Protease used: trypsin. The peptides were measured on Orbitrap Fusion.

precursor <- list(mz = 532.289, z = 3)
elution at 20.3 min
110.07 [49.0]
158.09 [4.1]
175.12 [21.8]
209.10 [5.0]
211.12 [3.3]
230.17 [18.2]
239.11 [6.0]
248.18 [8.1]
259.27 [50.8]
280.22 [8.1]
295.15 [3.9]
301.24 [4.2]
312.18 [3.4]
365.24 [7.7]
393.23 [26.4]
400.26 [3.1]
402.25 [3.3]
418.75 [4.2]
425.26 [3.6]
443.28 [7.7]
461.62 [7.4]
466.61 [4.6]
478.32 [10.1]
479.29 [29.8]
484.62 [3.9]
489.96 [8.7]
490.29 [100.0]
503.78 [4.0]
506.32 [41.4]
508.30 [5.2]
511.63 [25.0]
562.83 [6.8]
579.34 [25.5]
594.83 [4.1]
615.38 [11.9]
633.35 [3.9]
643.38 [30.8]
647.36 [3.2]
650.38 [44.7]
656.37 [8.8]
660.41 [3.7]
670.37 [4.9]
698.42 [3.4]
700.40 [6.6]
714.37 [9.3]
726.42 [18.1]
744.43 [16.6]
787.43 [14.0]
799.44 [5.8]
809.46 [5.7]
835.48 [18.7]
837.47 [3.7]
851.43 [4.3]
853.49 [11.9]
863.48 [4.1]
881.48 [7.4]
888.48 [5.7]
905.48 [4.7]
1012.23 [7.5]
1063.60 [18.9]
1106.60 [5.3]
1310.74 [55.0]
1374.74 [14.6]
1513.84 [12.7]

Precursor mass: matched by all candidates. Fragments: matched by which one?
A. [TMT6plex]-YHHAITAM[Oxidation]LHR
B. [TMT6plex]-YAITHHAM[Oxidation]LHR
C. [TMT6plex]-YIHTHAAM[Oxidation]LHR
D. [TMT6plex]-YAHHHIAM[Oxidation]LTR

Option: C; peptide: [TMT6plex]-YIHTHAAM[Oxidation]LHR.

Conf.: confident
What each peak is:
mz,ion
110.07,H immonium
158.09,y1-NH3
175.12,y1
230.17,tag ion
295.15,y2-NH3
312.18,y2
365.24,a1
393.23,b1
425.26,y3
478.32,a2
506.32,b2
508.30,y4-CH4SO
579.34,y5-CH4SO
615.38,a3
643.38,b3
650.38,y6-CH4SO
714.37,y6
726.42,b4-H2O
744.43,b4
787.43,y7-CH4SO
851.43,y7
853.49,a5
863.48,b5-H2O
881.48,b5
888.48,y8-CH4SO
1106.60,b8-CH4SO